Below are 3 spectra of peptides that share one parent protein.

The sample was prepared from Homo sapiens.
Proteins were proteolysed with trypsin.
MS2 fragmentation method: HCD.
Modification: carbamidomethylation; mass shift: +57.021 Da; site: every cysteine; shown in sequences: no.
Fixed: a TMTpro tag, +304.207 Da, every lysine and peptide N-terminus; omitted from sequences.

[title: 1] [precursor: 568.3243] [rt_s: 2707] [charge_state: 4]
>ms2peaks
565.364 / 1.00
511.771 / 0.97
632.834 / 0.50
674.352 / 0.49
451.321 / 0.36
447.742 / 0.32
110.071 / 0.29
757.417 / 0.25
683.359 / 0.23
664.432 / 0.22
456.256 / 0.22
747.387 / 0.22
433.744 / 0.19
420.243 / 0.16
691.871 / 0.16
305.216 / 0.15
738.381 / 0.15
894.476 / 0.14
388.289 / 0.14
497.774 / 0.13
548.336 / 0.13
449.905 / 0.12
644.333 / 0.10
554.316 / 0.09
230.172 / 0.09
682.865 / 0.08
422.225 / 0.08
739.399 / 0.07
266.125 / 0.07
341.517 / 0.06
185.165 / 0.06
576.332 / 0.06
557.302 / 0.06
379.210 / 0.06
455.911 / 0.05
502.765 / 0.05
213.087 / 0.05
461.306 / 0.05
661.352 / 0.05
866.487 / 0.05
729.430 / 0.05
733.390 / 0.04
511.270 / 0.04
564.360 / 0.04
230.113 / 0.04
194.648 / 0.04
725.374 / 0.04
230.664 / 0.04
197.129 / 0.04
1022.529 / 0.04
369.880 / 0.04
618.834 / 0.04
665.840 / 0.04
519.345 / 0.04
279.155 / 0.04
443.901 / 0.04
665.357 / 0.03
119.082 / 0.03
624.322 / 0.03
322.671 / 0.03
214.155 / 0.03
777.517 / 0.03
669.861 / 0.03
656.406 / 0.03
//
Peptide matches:
* DHSLHQIETQLVNK	almost certain
Fragment ions: 110.071 Imm-H | 230.113 int TQ | 266.125 int HQ | 279.155 b2(2+) | 305.216 cleaved tag | 322.671 b3(2+) | 341.517 b6(3+) | 379.210 b4(2+) | 420.243 b1 | 422.225 b8(3+) | 447.742 b5(2+) | 451.321 y1 | 455.911 b9(3+) | 502.765 b6-H2O(2+) | 511.771 b6(2+) | 548.336 y2-NH3 | 557.302 b2 | 565.364 y2 | 624.322 b8-NH3(2+) | 632.834 b8(2+) | 644.333 b3 | 664.432 y3 | 674.352 b9-H2O(2+) | 683.359 b9(2+) | 738.381 b10-H2O(2+) | 747.387 b10(2+) | 757.417 b4 | 777.517 y4 | 866.487 a5 | 894.476 b5 | 1022.529 b6

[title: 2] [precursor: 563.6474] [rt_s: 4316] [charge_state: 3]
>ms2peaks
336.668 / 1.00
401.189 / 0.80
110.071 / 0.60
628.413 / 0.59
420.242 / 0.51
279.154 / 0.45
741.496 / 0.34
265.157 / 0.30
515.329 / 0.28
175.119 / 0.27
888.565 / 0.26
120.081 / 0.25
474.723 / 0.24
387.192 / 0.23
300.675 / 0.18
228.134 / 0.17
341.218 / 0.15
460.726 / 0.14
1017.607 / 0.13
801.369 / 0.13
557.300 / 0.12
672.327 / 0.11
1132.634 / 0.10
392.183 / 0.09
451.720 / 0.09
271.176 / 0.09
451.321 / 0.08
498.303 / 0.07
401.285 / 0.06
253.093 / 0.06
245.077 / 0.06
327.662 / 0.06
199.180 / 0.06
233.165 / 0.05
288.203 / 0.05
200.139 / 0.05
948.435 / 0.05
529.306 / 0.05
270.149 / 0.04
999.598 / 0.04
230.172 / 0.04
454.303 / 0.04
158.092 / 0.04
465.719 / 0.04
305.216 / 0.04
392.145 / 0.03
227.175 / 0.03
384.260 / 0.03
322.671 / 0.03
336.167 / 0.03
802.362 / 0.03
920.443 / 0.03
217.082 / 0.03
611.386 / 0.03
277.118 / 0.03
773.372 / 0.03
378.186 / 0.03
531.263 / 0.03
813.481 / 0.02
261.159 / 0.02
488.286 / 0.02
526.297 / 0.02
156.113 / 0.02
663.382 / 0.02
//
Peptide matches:
* DHDEFIINLIR	almost certain
Fragment ions: 110.071 Imm-H | 120.081 Imm-F | 158.092 y1-NH3 | 175.119 y1 | 199.180 int II-CO | 200.139 int IN-CO | 217.082 int DE-CO | 227.175 int II | 228.134 int IN | 233.165 int FI-CO | 245.077 int DE | 253.093 int HD | 261.159 int FI | 270.149 b2-H2O(2+) | 271.176 y2-NH3 | 277.118 int EF | 279.154 b2(2+) | 288.203 y2 | 305.216 cleaved tag | 327.662 b3-H2O(2+) | 336.668 b3(2+) | 341.218 int IIN | 384.260 y3-NH3 | 392.145 int DEF | 392.183 b4-H2O(2+) | 401.189 b4(2+) | 401.285 y3 | 420.242 b1 | 454.303 int IINL | 465.719 b5-H2O(2+) | 474.723 b5(2+) | 488.286 int FIIN | 498.303 y4-NH3 | 515.329 y4 | 529.306 a2 | 531.263 b6(2+) | 557.300 b2 | 611.386 y5-NH3 | 628.413 y5 | 672.327 b3 | 741.496 y6 | 773.372 a4 | 801.369 b4 | 888.565 y7 | 920.443 a5 | 948.435 b5 | 999.598 y8-H2O | 1017.607 y8 | 1132.634 y9

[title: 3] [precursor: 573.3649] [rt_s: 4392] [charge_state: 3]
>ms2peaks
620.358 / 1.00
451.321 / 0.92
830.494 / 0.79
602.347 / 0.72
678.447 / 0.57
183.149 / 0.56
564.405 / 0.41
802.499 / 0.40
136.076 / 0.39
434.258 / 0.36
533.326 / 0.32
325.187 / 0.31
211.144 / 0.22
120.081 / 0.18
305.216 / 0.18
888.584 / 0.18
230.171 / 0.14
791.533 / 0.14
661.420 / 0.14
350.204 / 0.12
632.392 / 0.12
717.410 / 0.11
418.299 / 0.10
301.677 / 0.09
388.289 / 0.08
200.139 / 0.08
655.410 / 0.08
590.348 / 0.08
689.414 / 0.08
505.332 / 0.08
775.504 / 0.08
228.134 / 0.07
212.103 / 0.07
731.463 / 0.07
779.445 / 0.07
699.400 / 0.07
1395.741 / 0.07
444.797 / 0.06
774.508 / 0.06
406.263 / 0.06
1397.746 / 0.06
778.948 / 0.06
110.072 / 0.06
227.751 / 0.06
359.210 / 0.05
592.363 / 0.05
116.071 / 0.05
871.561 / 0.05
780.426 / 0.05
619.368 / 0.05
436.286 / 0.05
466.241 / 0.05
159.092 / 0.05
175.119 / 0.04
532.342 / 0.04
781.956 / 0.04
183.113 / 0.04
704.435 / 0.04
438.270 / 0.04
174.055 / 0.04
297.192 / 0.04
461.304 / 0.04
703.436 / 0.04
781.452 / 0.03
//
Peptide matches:
* EVSPLPLNLK	almost certain
Fragment ions: 183.149 int PL-CO | 200.139 int LN-CO | 211.144 int PL | 228.134 int LN | 305.216 cleaved tag | 325.187 int PLN | 406.263 a1 | 434.258 b1 | 436.286 y5-NH3(2+) | 438.270 int LPLN | 444.797 y5(2+) | 451.321 y1 | 505.332 a2 | 533.326 b2 | 564.405 y2 | 592.363 a3 | 602.347 b3-H2O | 620.358 b3 | 661.420 y3-NH3 | 678.447 y3 | 689.414 a4 | 699.400 b4-H2O | 717.410 b4 | 774.508 y4-NH3 | 791.533 y4 | 802.499 a5 | 830.494 b5 | 871.561 y5-NH3 | 888.584 y5

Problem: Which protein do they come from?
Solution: Cytoplasmic dynein 2 heavy chain 1 (DYNC2H1, Q8NCM8).